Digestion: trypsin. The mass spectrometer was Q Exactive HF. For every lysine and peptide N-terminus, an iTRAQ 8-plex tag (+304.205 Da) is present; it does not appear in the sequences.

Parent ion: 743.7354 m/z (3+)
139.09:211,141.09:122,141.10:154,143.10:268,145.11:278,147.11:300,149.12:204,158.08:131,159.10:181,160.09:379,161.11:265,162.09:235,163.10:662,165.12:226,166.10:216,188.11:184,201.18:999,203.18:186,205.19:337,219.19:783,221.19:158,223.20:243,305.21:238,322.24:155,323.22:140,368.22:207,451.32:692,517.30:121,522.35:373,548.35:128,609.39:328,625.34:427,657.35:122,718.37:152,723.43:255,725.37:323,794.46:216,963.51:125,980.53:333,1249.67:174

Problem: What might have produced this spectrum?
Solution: SRPSTLSTN[Deamidated]GEANSAK
Chance of being right: 0.98

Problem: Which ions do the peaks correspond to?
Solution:
305.21: cleaved tag
451.32: y1
517.30: b7^2
522.35: y2
548.35: b2
609.39: y3
625.34: b9^2
718.37: b11^2
723.43: y4
794.46: y5
963.51: y7-NH3
980.53: y7
1249.67: b9

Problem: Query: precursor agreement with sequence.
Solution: The theoretical m/z is 743.7359, which gives an error of -0.6 ppm.

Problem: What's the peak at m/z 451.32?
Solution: The signal at m/z 451.32 corresponds to y1, namely the last residue (K), charge 1+.

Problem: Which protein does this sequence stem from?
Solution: Microtubule-associated protein (A0A3Q1ESE8), residues 755 to 770; it is shared, with other genes numbering 4.